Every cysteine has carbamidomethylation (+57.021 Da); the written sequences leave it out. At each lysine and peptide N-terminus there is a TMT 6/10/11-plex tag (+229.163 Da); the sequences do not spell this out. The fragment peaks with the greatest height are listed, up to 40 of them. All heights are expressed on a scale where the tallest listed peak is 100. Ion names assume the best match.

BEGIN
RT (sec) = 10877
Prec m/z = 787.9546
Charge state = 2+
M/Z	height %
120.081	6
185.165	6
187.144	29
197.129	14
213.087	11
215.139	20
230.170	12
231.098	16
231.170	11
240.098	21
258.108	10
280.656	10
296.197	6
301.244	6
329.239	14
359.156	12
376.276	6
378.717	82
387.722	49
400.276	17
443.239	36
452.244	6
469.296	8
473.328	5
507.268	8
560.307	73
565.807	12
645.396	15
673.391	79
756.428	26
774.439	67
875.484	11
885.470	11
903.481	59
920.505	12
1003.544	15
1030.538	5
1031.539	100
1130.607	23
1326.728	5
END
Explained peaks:
231.170: y2 +LV
329.239: b1 +V
400.276: b2 +A
560.307: b3 +C
673.391: b4 +I
774.439: b5 +T
903.481: b6 +E
1031.539: b7 +Q
1130.607: b8 +V
756.428: b5-H2O
885.470: b6-H2O
1326.728: b10-H2O
301.244: a1
645.396: a4
875.484: a6
1003.544: a7
187.144: internal-IT-CO
197.129: internal-IT-H2O
213.087: internal-TE-H2O
215.139: internal-IT
231.098: internal-TE
240.098: internal-EQ-H2O
258.108: internal-EQ
359.156: internal-TEQ
230.170: intact tag
Proposed peptide: VACITEQVLTLV
Posterior probability: 0.99
Mods: only the fixed ones | Chemical formula: C67[13C]4H124N15[15N]O21S | Calculated monoisotopic mass: 1573.8952 Da | Error: -0.4 ppm | Cleavages seen: 9 of 11 | Taxon: Homo sapiens | Precursor neutral mass: 1573.895 Da | Peptide ends: one end was not made by the enzyme

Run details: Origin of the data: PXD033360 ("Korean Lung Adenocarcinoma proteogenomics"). Organism(s): Homo sapiens. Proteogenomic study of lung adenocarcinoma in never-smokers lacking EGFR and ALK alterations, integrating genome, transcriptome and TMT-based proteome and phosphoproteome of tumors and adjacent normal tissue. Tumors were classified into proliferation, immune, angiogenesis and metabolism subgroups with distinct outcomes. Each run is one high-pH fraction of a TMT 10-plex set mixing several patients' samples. Recorded for this sample: material: lung tissue; clinical group: never-smoker lung adenocarcinoma without EGFR or ALK alteration; extract: tryptic peptides, high-pH reversed-phase fraction, global proteome; fraction: 12. The proteins had been digested by trypsin. For these measurements the instrument was Q Exactive and fragmentation was done by HCD.